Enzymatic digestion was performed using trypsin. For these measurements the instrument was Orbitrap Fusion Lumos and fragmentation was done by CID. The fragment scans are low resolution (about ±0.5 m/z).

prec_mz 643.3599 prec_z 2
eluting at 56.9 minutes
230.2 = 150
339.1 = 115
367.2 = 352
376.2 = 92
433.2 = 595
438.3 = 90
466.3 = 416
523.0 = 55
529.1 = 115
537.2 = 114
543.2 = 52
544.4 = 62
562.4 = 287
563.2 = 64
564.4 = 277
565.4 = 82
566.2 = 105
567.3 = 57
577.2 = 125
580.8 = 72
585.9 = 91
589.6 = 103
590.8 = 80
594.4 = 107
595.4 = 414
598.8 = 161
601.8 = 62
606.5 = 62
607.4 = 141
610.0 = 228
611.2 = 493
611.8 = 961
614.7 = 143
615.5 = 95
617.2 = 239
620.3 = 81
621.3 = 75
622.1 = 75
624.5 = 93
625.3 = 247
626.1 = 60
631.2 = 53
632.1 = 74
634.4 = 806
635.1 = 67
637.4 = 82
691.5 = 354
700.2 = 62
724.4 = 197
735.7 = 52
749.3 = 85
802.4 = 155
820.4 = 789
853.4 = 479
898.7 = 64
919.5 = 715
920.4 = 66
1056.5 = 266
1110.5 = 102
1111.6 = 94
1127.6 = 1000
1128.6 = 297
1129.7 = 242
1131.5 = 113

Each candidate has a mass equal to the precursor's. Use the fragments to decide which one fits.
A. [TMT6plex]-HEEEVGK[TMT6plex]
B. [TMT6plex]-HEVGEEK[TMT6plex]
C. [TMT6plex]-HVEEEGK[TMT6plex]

Best fit: C
For the b and y ions, the match counts are 6 for A, 6 for B and 11 for C.

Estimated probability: 0.99
Identified fragments:
* 339.1 = a1
* 367.2 = b1
* 376.2 = y1
* 433.2 = y2
* 438.3 = a2
* 466.3 = b2
* 544.4 = y3-18
* 562.4 = y3
* 563.2 = y3 isotope
* 577.2 = b3-18
* 595.4 = b3
* 634.4 = precursor-18(2+)
* 691.5 = y4
* 724.4 = b4
* 802.4 = y5-18
* 820.4 = y5
* 853.4 = b5
* 919.5 = y6
* 920.4 = y6 isotope